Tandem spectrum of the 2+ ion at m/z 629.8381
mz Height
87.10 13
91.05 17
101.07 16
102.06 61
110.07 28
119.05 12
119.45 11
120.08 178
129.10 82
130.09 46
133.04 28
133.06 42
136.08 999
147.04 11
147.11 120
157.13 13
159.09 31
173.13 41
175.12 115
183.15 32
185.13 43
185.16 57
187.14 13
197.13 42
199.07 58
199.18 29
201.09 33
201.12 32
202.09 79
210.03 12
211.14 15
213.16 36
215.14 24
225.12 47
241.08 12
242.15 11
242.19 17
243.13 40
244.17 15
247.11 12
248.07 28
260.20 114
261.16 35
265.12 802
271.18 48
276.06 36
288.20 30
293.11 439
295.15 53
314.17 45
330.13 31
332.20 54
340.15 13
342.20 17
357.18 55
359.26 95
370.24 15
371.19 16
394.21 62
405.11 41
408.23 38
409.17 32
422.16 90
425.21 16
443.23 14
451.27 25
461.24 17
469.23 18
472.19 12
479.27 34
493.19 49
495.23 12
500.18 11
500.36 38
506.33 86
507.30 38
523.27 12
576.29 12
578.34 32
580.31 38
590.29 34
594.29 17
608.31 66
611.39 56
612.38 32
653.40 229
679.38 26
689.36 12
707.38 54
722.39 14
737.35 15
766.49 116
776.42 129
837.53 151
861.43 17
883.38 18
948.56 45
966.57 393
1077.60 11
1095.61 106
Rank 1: YEEAIFFVIK
ID confidence: 0.99
Mods: none | Molecular formula: C63H91N11O16 | Calculated monoisotopic mass: 1257.6645 Da | Error: -2.3 ppm | Share of listed intensity explained: 71% | Backbone bonds with an ion: 9 of 9 | Neutral mass: 1257.662 Da | Order not fixed by the main ion series: none
Fragment annotation:
147.11: y1+
260.20: y2+
359.26: y3+
506.33: y4+
653.40: y5+
766.49: y6+
837.53: y7+
966.57: y8+
1095.61: y9+
293.11: b2+
422.16: b3+
493.19: b4+
129.10: y1-H2O+
130.09: y1-NH3+
242.19: y2-H2O+
948.56: y8-H2O+
1077.60: y9-H2O+
265.12: a2+
157.13: int. AI-CO
185.13: int. AI
185.16: int. VI-CO
201.09: int. EA
213.16: int. VI
261.16: int. IF
295.15: int. FF
314.17: int. EAI
330.13: int. EEA
332.20: int. AIF
394.21: int. FFV
408.23: int. IFF
461.24: int. EAIF
102.06: immonium E
120.08: immonium F
136.08: immonium Y

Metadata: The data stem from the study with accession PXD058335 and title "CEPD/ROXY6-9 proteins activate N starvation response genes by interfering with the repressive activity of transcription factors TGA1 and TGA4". The sample derives from Arabidopsis thaliana. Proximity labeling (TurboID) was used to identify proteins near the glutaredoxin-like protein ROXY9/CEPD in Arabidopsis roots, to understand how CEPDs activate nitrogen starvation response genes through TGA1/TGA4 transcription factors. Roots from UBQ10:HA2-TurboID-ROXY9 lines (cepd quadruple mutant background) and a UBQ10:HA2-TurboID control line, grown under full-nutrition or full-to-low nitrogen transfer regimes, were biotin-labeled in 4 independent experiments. For digestion, trypsin was used. Tandem mass spectra were obtained on Q Exactive HF. Where isotope peaks gave a fragment's charge, it was converted to its singly charged m/z.